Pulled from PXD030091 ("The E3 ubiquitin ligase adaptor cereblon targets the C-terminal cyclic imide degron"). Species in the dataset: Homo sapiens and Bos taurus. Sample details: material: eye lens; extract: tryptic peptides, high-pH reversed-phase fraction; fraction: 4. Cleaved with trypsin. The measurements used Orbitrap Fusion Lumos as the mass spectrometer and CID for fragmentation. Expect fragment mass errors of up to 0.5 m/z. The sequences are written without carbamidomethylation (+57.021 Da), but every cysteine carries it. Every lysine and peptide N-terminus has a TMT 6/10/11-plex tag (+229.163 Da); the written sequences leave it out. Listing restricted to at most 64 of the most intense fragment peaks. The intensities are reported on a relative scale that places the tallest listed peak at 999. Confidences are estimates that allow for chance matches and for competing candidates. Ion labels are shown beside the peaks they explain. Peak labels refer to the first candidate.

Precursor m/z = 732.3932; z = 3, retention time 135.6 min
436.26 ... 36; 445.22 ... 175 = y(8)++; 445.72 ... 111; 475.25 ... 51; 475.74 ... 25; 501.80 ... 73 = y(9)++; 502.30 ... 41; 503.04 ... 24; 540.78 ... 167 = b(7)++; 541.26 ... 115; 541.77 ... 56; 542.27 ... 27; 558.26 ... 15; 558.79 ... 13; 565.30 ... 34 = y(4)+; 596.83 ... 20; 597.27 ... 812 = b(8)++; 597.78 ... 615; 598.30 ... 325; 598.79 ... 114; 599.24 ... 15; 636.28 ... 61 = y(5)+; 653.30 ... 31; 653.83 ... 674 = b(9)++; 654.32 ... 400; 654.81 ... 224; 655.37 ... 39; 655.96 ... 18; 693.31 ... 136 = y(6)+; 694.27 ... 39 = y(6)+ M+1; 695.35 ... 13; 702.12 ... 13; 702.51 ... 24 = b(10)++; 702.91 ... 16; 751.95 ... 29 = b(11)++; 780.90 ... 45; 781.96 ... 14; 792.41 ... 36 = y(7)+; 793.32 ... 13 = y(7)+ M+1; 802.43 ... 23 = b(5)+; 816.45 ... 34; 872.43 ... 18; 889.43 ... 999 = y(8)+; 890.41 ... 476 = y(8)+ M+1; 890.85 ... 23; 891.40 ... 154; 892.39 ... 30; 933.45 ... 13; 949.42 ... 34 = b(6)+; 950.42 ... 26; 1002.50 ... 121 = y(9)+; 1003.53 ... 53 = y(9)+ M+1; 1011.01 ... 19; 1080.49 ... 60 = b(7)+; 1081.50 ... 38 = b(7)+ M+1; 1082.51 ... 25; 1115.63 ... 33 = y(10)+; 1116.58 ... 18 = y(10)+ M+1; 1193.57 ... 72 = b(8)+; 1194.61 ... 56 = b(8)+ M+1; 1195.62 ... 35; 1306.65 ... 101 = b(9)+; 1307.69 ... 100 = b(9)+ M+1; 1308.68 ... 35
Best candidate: LAMQEFMILPVGAENFR
Match confidence: strong
Elemental formula: C97[13C]4H160N23[15N]O26S2; Calculated monoisotopic mass: 2194.1482 Da; Bond coverage: 9 of 16; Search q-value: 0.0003; Source protein: Alpha-enolase (ENO1, Q9XSJ4); Position in protein: 163-179; Stretches of unproven order: L1-E5, E14-R17